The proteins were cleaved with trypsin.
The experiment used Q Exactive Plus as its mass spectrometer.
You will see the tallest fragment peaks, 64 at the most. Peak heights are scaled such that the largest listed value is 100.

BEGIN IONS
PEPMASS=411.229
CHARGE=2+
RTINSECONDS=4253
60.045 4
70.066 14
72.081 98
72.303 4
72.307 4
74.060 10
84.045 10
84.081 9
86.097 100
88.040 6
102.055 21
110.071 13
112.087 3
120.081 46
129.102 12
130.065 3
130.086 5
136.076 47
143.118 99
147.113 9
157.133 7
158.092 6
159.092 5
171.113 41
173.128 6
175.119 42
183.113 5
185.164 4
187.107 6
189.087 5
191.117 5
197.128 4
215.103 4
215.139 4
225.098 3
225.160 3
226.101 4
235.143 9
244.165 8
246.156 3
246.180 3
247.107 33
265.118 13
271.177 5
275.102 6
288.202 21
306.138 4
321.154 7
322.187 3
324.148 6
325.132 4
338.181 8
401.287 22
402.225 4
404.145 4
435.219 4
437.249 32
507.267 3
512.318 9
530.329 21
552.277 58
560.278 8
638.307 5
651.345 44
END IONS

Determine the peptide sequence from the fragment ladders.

With m/z 411.229 and charge 2+, the precursor has a neutral mass of 820.443 Da.

Series: y; read from: C-terminus; start: water plus a proton (19.018):
y1 175.119: +156.101 = R
y2 338.181: +163.062 = Y
y3 437.249: +99.068 = V
y4 552.277: +115.028 = D
y5 651.345: +99.068 = V
How far from the last y ion to MH+? 170.11 = tentatively A + V, or G + L/I, order unknown

What the steps support is [170.11 Da]VDVYR; they leave the rest open.

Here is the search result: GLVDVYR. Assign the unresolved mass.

GL weighs 170.106, for the gap of 170.11.
Its calculated mass is 820.444 Da, and the precursor gives 820.443.

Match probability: 0.99
Matched peaks: 72.081 (immonium V), 86.097 (immonium L/I), 88.040 (immonium D), 112.087 (immonium R-NH3), 136.076 (immonium Y), 143.118 (a2), 158.092 (y1-NH3), 171.113 (b2), 175.119 (y1), 187.107 (int VD-CO), 215.103 (int VD), 321.154 (y2-NH3), 338.181 (y2), 402.225 (prec-H2O^2), 437.249 (y3), 552.277 (y4), 651.345 (y5)